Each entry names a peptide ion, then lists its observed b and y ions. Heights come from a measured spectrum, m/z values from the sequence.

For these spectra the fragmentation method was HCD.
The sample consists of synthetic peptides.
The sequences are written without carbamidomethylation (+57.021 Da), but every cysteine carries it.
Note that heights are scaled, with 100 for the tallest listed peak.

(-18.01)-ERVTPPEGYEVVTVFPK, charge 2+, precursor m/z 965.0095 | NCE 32
147.113 14 y1
244.166 100 y2
268.140 5 b2
367.209 2 b3
391.234 36 y3
424.717 2 b8++
468.257 20 b4
490.302 4 y4
506.248 7 b9++
570.770 16 b10++
591.350 7 y5
620.304 11 b11++
669.838 3 b12++
690.419 2 y6
720.362 9 b13++
731.385 4 y13++
789.487 1 y7
791.405 12 b7
848.426 8 b8
1011.489 7 b9
1140.532 27 b10
1239.600 16 b11
1338.669 6 b12
1439.717 9 b13
1461.762 2 y13
1538.785 13 b14
1685.853 17 b15

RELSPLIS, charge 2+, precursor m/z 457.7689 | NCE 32
106.050 4 y1
219.134 8 y2
292.164 4 b5++
399.235 1 b3
486.267 26 b4
583.320 2 b5
696.404 100 b6
809.488 3 b7

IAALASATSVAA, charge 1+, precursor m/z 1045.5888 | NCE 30
185.128 23 b2
256.166 100 b3
369.250 54 b4
440.287 54 b5
527.319 39 b6
598.356 37 b7
699.404 28 b8

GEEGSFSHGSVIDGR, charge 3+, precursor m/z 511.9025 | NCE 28
175.119 3 y1
187.071 68 b2
230.629 4 y4++
232.140 44 y2
316.114 5 b3
347.167 17 y3
420.720 19 y8++
460.251 16 y4
464.236 20 y9++
537.770 17 y10++
559.320 5 y5
581.286 16 y11++
609.797 89 y12++
646.352 6 y6
674.318 100 y13++
703.373 28 y7
840.432 8 y8
927.464 5 y9

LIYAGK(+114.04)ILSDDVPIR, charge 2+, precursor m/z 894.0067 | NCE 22
175.119 6 y1
227.175 10 b2
385.256 84 y3
390.239 15 b3
461.276 8 b4
484.324 25 y4
518.297 4 b5
599.351 14 y5
663.872 7 y11++
699.391 28 y12++
714.378 12 y6
760.435 27 b6
780.923 100 y13++
801.410 54 y7
873.519 30 b7
914.494 46 y8
986.603 37 b8
1027.578 31 y9
1073.635 12 b9
1188.662 6 b10
1269.716 8 y10
1303.689 17 b11
1326.738 26 y11
1397.775 16 y12
1402.758 57 b12
1560.838 6 y13

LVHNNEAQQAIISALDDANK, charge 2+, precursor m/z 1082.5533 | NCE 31
147.113 32 y1
261.156 27 y2
332.193 30 y3
350.219 61 b3
447.220 46 y4
464.262 21 b4
553.273 13 b10++
562.247 39 y5
578.305 20 b5
675.331 35 y6
707.347 33 b6
746.368 31 y7
778.384 28 b7
833.400 100 y8
906.443 15 b8
946.484 53 y9
976.477 69 y18++
1034.501 34 b9
1059.568 25 y10
1105.538 44 b10
1130.605 34 y11
1218.623 28 b11
1258.664 14 y12
1331.707 32 b12
1386.722 18 y13
1457.759 19 y14
1717.887 15 b16

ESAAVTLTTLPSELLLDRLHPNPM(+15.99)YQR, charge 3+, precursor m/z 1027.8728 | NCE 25
359.156 44 b4
458.225 33 b5
559.272 22 b6
1048.041 100 y17++
1104.583 33 y18++
1155.107 56 y19++
1205.631 78 y20++
1262.173 44 y21++
1312.697 100 y22++
1362.231 22 y23++

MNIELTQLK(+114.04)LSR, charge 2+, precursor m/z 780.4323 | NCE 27
175.119 7 y1
246.091 69 b2
262.151 17 y2
359.175 29 b3
375.235 30 y3
488.217 33 b4
536.827 3 y8++
601.301 9 b5
617.373 38 y4
657.891 19 y10++
702.349 6 b6
714.912 6 y11++
730.457 32 y5
830.408 7 b7
858.516 38 y6
943.492 8 b8
959.563 100 y7
1072.647 73 y8
1185.630 7 b9
1201.690 73 y9
1314.774 21 y10

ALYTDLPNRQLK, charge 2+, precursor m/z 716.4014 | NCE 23
147.113 16 y1
185.128 15 b2
260.197 7 y2
348.192 12 b3
388.255 4 y3
434.772 18 y7++
449.239 11 b4
492.285 5 y8++
542.809 22 y9++
564.266 44 b5
586.807 15 b10++
624.341 95 y10++
643.349 13 b11++
677.350 24 b6
680.883 15 y11++
755.452 100 y6
868.536 63 y7
983.563 24 y8
1044.547 6 b9
1084.611 28 y9
1172.606 13 b10
1247.674 17 y10
1285.690 25 b11

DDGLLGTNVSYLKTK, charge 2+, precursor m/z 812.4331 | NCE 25
147.113 5 y1
231.061 4 b2
248.160 15 y2
288.083 48 b3
376.255 14 y3
401.167 65 b4
489.340 9 y4
514.251 23 b5
555.811 5 y10++
571.272 4 b6
612.353 35 y11++
652.403 6 y5
668.895 9 y12++
672.320 4 b7
697.406 49 y13++
739.435 21 y6
754.920 17 y14++
838.503 9 y7
885.431 8 b9
952.546 20 y8
972.463 2 b10
1053.594 18 y9
1110.615 100 y10
1135.527 3 b11
1223.699 49 y11
1248.611 4 b12
1477.753 2 b14

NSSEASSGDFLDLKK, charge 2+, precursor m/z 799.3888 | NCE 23
147.113 19 y1
202.082 42 b2
275.208 17 y2
289.114 9 b3
388.292 36 y3
418.157 33 b4
489.194 22 b5
503.319 27 y4
576.226 10 b6
655.335 11 y12++
698.851 100 y13++
742.367 32 y14++
763.471 47 y6
835.306 39 b9
935.520 41 y8
1022.552 56 y9
1109.584 95 y10
1180.621 90 y11
1210.486 21 b12
1309.663 20 y12
1323.570 9 b13
1396.695 9 y13

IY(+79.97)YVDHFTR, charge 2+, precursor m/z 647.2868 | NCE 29
175.119 28 y1
276.167 8 y2
357.121 93 b2
423.235 12 y3
469.230 29 y7++
520.184 38 b3
560.294 65 y4
590.745 65 y8++
675.321 66 y5
734.280 11 b5
774.389 27 y6
937.453 100 y7

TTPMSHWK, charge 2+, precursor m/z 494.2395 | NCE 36
147.113 20 y1
203.103 47 b2
328.147 2 b6++
333.192 53 y2
393.192 78 y6++
443.716 3 y7++
470.251 29 y3
557.283 67 y4
688.324 68 y5
785.376 100 y6